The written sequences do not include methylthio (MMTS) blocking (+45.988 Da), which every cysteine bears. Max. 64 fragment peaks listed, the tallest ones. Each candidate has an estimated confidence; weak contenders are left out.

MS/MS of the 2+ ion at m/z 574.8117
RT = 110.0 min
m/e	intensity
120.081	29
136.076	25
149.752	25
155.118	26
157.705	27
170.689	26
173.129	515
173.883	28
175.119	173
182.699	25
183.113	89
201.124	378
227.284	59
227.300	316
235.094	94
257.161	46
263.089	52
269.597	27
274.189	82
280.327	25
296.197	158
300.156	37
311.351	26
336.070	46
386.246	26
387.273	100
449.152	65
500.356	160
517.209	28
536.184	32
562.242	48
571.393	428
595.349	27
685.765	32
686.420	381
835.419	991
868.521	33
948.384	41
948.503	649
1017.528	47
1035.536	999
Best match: ISLCDALIVR (confidence 0.99)
Modified residues: only the fixed ones
Formula: C49H89N13O14S2
Cleavages seen: 9 of 9
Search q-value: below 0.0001
Order not shown by the fragments: none
Ion assignments: 173.13 a2; 175.12 y1; 183.11 b2-H2O; 201.12 b2; 235.09 int LC-CO; 257.16 y2-NH3; 263.09 int LC; 274.19 y2; 296.20 b3-H2O; 300.16 int DAL; 336.07 int CDA; 387.27 y3; 449.15 int LCDA; 500.36 y4; 571.39 y5; 686.42 y6; 835.42 y7; 948.50 y8; 1017.53 y9-H2O; 1035.54 y9

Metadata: Derived from Arabidopsis thaliana. Enzyme: trypsin. The measurements used Orbitrap Exploris 480 as the mass spectrometer and HCD for fragmentation.